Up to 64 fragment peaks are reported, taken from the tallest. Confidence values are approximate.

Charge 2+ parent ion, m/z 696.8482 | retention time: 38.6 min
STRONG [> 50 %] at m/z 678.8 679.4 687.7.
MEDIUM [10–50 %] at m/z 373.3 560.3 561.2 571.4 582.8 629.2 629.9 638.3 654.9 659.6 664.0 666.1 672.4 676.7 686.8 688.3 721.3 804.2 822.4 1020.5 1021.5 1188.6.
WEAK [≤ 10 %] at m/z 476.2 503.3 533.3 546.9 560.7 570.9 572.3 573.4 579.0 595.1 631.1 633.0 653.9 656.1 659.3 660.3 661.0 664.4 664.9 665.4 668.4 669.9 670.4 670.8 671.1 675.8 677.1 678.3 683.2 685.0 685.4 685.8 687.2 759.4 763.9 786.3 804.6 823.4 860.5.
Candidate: VASSTSTSTPTPASV (confidence 0.90)
PTMs: none
Theoretical neutral mass: 1391.6780 Da
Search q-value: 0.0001
Stretches of unproven order: V1-S6, P10-T11, P12-A13, S14-V15
Peaks accounted for:
| m/z | ion |
|---|---|
| 373.3 | y4 |
| 533.3 | b6 |
| 571.4 | y6 |
| 572.3 | y6 iso1 |
| 672.4 | y7 |
| 687.7 | precursor-H2O^2+ |
| 721.3 | b8 |
| 759.4 | y8 |
| 822.4 | b9 |
| 823.4 | b9 iso1 |
| 860.5 | y9 |
| 1020.5 | b11 |
| 1021.5 | b11 iso1 |
| 1188.6 | b13 |

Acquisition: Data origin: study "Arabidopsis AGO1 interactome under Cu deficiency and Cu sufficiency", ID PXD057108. This one is from Arabidopsis thaliana. Experimental condition: strain: Col-0; material: seedlings; time: 12 days growth; extract: Strep-Tactin affinity purification of TST-AGO1 complexes. Cleavage enzyme: trypsin. MS2 spectra: CID, acquired on Orbitrap Fusion. Fragment tolerance: 0.5 m/z.